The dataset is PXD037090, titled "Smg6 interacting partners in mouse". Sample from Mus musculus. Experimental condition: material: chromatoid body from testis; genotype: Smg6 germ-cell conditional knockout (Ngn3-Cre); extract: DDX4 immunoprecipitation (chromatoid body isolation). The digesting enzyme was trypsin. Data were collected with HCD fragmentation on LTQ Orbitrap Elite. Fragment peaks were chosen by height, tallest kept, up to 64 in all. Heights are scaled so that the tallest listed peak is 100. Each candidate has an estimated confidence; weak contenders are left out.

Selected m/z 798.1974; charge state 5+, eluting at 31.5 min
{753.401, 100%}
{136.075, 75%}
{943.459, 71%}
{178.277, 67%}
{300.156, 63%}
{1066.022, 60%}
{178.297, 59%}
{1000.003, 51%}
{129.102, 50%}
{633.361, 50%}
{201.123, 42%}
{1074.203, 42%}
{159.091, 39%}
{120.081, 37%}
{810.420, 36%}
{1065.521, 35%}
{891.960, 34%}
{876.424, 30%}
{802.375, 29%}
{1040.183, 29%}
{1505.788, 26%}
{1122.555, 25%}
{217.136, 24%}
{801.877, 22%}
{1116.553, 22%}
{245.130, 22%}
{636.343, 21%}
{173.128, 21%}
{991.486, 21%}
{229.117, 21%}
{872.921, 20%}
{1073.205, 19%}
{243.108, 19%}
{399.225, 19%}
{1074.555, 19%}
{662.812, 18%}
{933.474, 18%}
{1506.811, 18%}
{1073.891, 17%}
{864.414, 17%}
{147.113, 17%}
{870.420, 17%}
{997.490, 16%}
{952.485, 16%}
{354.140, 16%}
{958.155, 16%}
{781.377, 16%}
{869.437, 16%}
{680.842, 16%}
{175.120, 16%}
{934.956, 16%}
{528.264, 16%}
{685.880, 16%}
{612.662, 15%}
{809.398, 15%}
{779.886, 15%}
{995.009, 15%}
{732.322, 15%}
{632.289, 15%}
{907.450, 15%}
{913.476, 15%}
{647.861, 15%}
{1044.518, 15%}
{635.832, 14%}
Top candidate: ADIVENQVMDTRMQLIMLCYNPDFEKQKPEFLK
P(correct): 90%
Chemical formula: C176H280N44O53S4 | Calculated monoisotopic mass: 3985.9450 Da | Source protein: Glutathione S-transferase Mu 1 (Gstm1, P10649) | Organism: Mus musculus | Measured neutral mass: 3985.951 Da | Residues whose order the peaks leave open: A1-I3, N6-Q7, M9-D10, T11-L15, P22-K28, P29-L32
What each peak is: y12^2 753.401 | immonium Y 136.075 | y15^2 943.459 | b3 300.156 | y17^2 13C 1066.022 | y16^2 1000.003 | y1-18 129.102 | y5 633.361 | internal DI-28 201.123 | immonium F 120.081 | y13^2 810.420 | y17^2 1065.521 | y14^2 891.960 | y25^3 1040.183 | y12 1505.788 | internal IM-28 217.136 | internal IM 245.130 | y16-17^2 991.486 | internal DI 229.117 | b15^2 872.921 | y26^3 1073.205 | internal NQ 243.108 | b4 399.225 | b15-17^2 864.414 | y1 147.113 | parent^4 997.490 | y23^3 958.155 | b8 869.437 | y15-17^2 934.956 | b5 528.264